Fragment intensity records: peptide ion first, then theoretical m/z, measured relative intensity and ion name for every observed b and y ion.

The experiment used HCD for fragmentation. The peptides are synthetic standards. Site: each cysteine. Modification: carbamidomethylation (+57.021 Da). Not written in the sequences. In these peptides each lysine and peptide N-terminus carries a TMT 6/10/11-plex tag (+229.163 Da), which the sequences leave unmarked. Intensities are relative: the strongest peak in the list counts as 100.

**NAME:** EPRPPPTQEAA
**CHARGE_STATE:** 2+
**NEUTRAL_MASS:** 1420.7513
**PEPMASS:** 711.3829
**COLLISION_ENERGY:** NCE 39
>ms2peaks
(161.092 | 12)(y2) (359.213 | 100)(b1) (403.740 | 10)(b5^2+) (452.266 | 11)(b6^2+) (502.790 | 12)(b7^2+) (566.819 | 29)(b8^2+) (612.367 | 23)(b3) (616.294 | 6)(y6)
(631.341 | 60)(b9^2+) (666.859 | 16)(b10^2+) (713.346 | 27)(y7) (810.399 | 44)(y8) (1004.573 | 7)(b7) (1063.553 | 67)(y10) (1132.631 | 4)(b8)
$$$$

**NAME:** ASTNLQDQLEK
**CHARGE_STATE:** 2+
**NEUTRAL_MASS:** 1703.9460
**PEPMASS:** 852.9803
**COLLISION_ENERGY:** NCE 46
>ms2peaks
(301.207 | 85)(b1) (376.276 | 59)(y1) (388.239 | 64)(b2) (489.287 | 48)(b3) (505.318 | 29)(y2) (603.330 | 100)(b4) (618.402 | 12)(y3) (716.414 | 22)(b5)
(746.461 | 10)(y4) (861.488 | 5)(y5) (959.500 | 26)(b7) (989.547 | 2)(y6) (1087.558 | 3)(b8) (1102.631 | 1)(y7)
$$$$

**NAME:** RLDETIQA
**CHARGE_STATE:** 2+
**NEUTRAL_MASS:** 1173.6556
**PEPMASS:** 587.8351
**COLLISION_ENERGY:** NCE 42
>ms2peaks
(218.114 | 16)(y2) (372.216 | 96)(b4^2+) (386.271 | 20)(b1) (422.740 | 100)(b5^2+) (479.282 | 29)(b6^2+) (499.355 | 6)(b2) (543.311 | 20)(b7^2+) (614.382 | 51)(b3)
(743.425 | 39)(b4) (844.473 | 47)(b5) (957.557 | 12)(b6)
$$$$

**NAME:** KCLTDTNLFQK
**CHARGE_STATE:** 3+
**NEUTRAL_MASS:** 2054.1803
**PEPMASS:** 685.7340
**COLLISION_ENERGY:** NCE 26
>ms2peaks
(294.218 | 4)(b1^2+) (326.205 | 4)(y3^2+) (374.233 | 3)(b2^2+) (376.276 | 30)(y1) (430.775 | 12)(b3^2+) (481.299 | 13)(b4^2+) (504.334 | 45)(y2) (538.812 | 100)(b5^2+)
(589.336 | 14)(b6^2+) (646.358 | 67)(b7^2+) (651.403 | 64)(y3) (654.872 | 4)(y9^2+) (702.900 | 67)(b8^2+) (764.487 | 16)(y4) (776.434 | 30)(b9^2+) (840.463 | 12)(b10^2+)
(878.530 | 10)(y5) (979.577 | 36)(y6) (1076.617 | 7)(b5) (1094.604 | 4)(y7) (1195.652 | 4)(y8)
$$$$

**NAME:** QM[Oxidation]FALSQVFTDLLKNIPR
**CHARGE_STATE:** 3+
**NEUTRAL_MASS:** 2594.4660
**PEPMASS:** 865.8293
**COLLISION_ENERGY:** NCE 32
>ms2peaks
(272.172 | 33)(y2) (358.229 | 22)(b1) (541.866 | 100)(y7^2+) (836.454 | 11)(b5) (1162.658 | 11)(b16^2+)
$$$$

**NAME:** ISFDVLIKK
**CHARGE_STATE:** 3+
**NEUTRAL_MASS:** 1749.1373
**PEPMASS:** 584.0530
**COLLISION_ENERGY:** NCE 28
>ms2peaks
(343.254 | 15)(b1) (367.270 | 6)(y2^2+) (376.276 | 7)(y1) (423.812 | 6)(y3^2+) (430.286 | 2)(b2) (480.355 | 8)(y4^2+) (529.889 | 100)(y5^2+) (587.402 | 6)(y6^2+)
(660.936 | 5)(y7^2+) (687.942 | 12)(b8^2+) (692.382 | 31)(b4) (704.452 | 24)(y8^2+) (733.534 | 4)(y2) (791.450 | 3)(b5) (904.534 | 3)(b6)
$$$$

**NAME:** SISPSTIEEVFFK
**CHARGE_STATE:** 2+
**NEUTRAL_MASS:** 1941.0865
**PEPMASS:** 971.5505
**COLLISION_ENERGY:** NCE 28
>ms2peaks
(317.202 | 28)(b1) (376.276 | 46)(y1) (430.286 | 67)(b2) (517.318 | 100)(b3) (523.344 | 36)(y2) (670.413 | 47)(y3) (701.403 | 11)(b5) (756.911 | 4)(y11^2+)
(769.481 | 22)(y4) (802.451 | 15)(b6) (898.524 | 19)(y5) (915.535 | 17)(b7) (1027.566 | 22)(y6) (1044.578 | 13)(b8) (1140.650 | 11)(y7) (1173.620 | 19)(b9)
(1241.698 | 4)(y8) (1272.688 | 23)(b10) (1419.757 | 15)(b11) (1425.783 | 44)(y10) (1512.815 | 21)(y11) (1566.825 | 7)(b12) (1625.899 | 5)(y12)
$$$$

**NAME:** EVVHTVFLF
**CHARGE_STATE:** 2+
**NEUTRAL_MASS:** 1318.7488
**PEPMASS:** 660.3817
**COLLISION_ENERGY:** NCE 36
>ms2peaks
(166.086 | 1)(y1) (279.170 | 5)(y2) (347.708 | 59)(b4^2+) (359.213 | 4)(b1) (398.232 | 100)(b5^2+) (447.766 | 26)(b6^2+) (458.281 | 14)(b2) (521.300 | 16)(b7^2+)
(557.350 | 60)(b3) (577.842 | 1)(b8^2+) (694.409 | 17)(b4) (795.456 | 9)(b5) (894.525 | 2)(b6) (1041.593 | 1)(b7)
$$$$

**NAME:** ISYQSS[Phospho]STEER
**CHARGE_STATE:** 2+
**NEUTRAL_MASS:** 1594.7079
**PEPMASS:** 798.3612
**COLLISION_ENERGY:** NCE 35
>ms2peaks
(175.119 | 100)(y1) (304.162 | 98)(y2) (343.254 | 84)(b1) (430.286 | 43)(b2) (438.161 | 10)(y7^2+) (534.252 | 8)(y4) (593.350 | 32)(b3) (621.284 | 32)(y5)
(721.408 | 75)(b4) (808.440 | 12)(b5)
$$$$

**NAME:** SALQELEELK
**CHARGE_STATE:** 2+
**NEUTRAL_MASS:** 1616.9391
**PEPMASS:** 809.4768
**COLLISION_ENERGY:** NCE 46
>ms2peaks
(317.202 | 82)(b1) (376.276 | 46)(y1) (388.239 | 100)(b2) (489.360 | 25)(y2) (501.323 | 57)(b3) (618.402 | 11)(y3) (629.382 | 42)(b4) (747.445 | 7)(y4)
(758.425 | 40)(b5) (860.529 | 4)(y5) (871.509 | 10)(b6) (989.572 | 2)(y6) (1000.551 | 8)(b7) (1129.594 | 3)(b8)
$$$$

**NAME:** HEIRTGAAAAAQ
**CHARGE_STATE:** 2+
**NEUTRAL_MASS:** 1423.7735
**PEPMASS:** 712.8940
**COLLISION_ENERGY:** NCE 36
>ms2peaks
(147.076 | 50)(y1) (218.114 | 30)(y2) (289.151 | 5)(y3) (360.188 | 2)(y4) (367.229 | 24)(b1) (462.267 | 3)(b6^2+) (496.272 | 30)(b2) (497.785 | 7)(b7^2+)
(533.304 | 28)(b8^2+) (568.822 | 73)(b9^2+) (604.341 | 100)(b10^2+) (609.356 | 7)(b3) (639.859 | 74)(b11^2+) (765.457 | 3)(b4) (816.432 | 7)(y9) (929.516 | 32)(y10)
(994.563 | 2)(b7) (1058.559 | 21)(y11) (1065.600 | 6)(b8) (1136.637 | 10)(b9) (1207.674 | 14)(b10) (1278.712 | 10)(b11)
$$$$

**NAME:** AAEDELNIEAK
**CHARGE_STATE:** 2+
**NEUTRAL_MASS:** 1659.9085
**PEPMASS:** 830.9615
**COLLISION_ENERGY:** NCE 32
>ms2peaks
(301.207 | 45)(b1) (372.244 | 31)(b2) (376.276 | 57)(y1) (447.313 | 82)(y2) (501.287 | 37)(b3) (576.355 | 49)(y3) (616.314 | 100)(b4) (689.440 | 25)(y4)
(745.357 | 55)(b5) (803.482 | 38)(y5) (858.441 | 34)(b6) (916.567 | 26)(y6) (972.484 | 61)(b7) (1045.609 | 48)(y7) (1085.568 | 35)(b8) (1160.636 | 23)(y8)
(1214.610 | 43)(b9) (1285.647 | 19)(b10) (1289.679 | 15)(y9) (1360.716 | 23)(y10)
$$$$

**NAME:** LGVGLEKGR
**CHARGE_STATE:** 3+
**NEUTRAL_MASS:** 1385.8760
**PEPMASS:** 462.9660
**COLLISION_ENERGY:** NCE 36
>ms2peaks
(175.119 | 72)(y1) (232.140 | 11)(y2) (295.203 | 64)(y3^2+) (343.254 | 31)(b1) (359.724 | 6)(y4^2+) (400.276 | 47)(b2) (444.777 | 69)(y6^2+) (494.311 | 14)(y7^2+)
(499.344 | 31)(b3) (522.822 | 81)(y8^2+) (556.366 | 100)(b4) (578.379 | 28)(b7^2+) (589.398 | 11)(y3) (606.889 | 44)(b8^2+) (669.450 | 25)(b5) (798.492 | 19)(b6)
(888.546 | 31)(y6) (1044.636 | 11)(y8)
$$$$

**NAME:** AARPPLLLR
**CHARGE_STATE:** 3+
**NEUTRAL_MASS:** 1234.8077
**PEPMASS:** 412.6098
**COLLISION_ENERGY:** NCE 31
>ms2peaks
(175.119 | 78)(y1) (264.676 | 100)(b3^2+) (288.203 | 11)(y2) (301.207 | 18)(b1) (306.216 | 17)(y5^2+) (313.203 | 5)(b4^2+) (354.742 | 49)(y6^2+) (361.729 | 2)(b5^2+)
(372.244 | 27)(b2) (401.287 | 41)(y3) (418.271 | 35)(b6^2+) (432.793 | 2)(y7^2+) (468.311 | 10)(y8^2+) (474.813 | 84)(b7^2+) (514.371 | 27)(y4) (528.346 | 11)(b3)
(531.355 | 46)(b8^2+) (611.424 | 73)(y5) (708.477 | 91)(y6) (835.535 | 2)(b6) (948.619 | 6)(b7)
$$$$